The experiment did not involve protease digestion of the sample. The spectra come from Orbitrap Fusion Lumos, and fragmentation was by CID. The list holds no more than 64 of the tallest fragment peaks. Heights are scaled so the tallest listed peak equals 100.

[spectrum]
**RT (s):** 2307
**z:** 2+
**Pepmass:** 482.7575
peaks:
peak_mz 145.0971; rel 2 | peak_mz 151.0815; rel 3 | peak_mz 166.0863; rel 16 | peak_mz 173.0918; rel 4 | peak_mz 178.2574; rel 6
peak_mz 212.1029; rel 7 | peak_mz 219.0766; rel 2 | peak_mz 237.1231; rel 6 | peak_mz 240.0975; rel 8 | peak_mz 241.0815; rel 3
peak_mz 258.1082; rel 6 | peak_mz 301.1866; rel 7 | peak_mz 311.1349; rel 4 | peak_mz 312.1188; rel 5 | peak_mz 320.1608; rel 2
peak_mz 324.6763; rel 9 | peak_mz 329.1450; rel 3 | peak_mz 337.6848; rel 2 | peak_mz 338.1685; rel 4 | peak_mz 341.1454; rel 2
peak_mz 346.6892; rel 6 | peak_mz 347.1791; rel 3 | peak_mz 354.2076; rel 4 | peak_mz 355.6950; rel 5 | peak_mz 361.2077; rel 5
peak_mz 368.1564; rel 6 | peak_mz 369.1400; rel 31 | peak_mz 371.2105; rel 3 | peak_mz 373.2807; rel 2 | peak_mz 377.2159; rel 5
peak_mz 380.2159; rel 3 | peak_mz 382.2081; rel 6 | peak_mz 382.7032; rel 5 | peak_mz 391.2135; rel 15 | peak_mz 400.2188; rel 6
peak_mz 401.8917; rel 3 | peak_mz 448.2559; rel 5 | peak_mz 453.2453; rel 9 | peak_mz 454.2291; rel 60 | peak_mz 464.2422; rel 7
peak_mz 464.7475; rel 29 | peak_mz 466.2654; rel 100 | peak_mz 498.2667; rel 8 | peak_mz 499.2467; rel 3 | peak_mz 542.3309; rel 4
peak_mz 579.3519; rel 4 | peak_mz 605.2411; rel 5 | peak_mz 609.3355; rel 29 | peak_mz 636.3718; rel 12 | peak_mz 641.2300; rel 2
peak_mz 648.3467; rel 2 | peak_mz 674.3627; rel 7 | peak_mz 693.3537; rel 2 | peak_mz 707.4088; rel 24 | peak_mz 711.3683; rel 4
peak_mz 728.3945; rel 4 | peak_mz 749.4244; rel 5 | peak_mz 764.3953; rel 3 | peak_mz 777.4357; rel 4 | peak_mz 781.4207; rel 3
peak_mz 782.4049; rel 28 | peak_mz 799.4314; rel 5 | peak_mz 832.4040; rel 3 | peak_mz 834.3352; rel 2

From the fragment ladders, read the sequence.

Precursor: m/z 482.7575; charge: 2+; neutral mass: 963.500 Da.

y ions, from the C-terminus, starting at water plus a proton (19.018):
y1 166.0863: +147.0685 = F
y2 237.1231: +71.0368 = A
y3 338.1685: +101.0454 = T
y4 466.2654: +128.0969 = K
y5 579.3519: +113.0865 = L/I
y6 636.3718: +57.0199 = G
y7 707.4088: +71.0370 = A
The last y ion falls 257.10 short of MH+, which corresponds to a gap (could be A + W, or E + Q, in either order)

b ladder from the N-terminus, baseline proton = 1.007:
b2 258.1082: +257.1009 = a gap (could be A + W, or E + Q, in either order)
b3 329.1450: +71.0368 = A
b5 499.2467: +170.1017 = a gap (could be A + V, or G + L/I, in either order)
b7 728.3945: +229.1478 = a gap (could be K + T, in either order)
b8 799.4314: +71.0369 = A
Last b ion to whole peptide (MH+, less water): 147.07 = F

From these steps alone: {257.1009}AGLKTAF. Read L as L or I.

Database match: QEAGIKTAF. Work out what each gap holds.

257.1009 Da is QE, whose residues add up to 257.101.
Its calculated mass is 963.503 Da, and the precursor gives 963.500.

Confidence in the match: high, 99%
Peak identities: 166.0863 y1, 237.1231 y2, 338.1685 y3, 466.2654 y4, 579.3519 y5, 636.3718 y6, 707.4088 y7, 354.2076 y7++, 258.1082 b2, 329.1450 b3, 499.2467 b5, 728.3945 b7, 799.4314 b8, 400.2188 b8++, 320.1608 y3-H2O, 448.2559 y4-H2O, 240.0975 b2-H2O, 241.0815 b2-NH3, 311.1349 b3-H2O, 312.1188 b3-NH3, 368.1564 b4-H2O, 369.1400 b4-NH3, 609.3355 b6-H2O, 711.3683 b7-NH3, 355.6950 b7-H2O++, 781.4207 b8-H2O, 782.4049 b8-NH3, 391.2135 b8-H2O++, 145.0971 int TA-CO, 173.0918 int TA, 301.1866 int KTA